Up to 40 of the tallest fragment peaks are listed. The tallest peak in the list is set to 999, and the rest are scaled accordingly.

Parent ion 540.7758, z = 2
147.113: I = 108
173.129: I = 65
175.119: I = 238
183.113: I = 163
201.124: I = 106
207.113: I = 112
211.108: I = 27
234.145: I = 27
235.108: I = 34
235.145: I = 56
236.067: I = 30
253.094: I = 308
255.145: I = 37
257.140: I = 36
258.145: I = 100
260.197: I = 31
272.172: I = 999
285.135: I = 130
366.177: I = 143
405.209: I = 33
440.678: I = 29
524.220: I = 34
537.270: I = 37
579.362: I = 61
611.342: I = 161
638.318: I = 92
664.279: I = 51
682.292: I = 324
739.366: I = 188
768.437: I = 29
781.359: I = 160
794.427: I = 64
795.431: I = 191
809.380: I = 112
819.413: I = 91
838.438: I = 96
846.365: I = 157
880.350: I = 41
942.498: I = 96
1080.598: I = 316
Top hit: DHLQSLDPR
Chance of being right: 98%
Modifications: none
Calculated mass: 1079.5360 Da
Matched intensity: 36%
Bond coverage: 4 of 8
From protein: G patch domain-containing protein 8 (Gpatch8, A2A6A1)
Neutral mass: 1079.537 Da
Stretches of unproven order: D1-H2, Q4-D7
Peak labels: 175.119 y1 | 253.094 b2 | 255.145 y2-NH3 | 272.172 y2 | 366.177 b3 | 809.380 b7

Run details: In terms of species, the sample is from Mus musculus. Sample details: material: RNA pull-down eluate from differentiated neuronal cell lysate; extract: desthiobiotinylated RNA affinity purification. Proteolysis: trypsin. Note that the instrument was Q Exactive HF. Peaks come from MaxQuant's processed lists, in which most multiply charged fragments are given as 1+.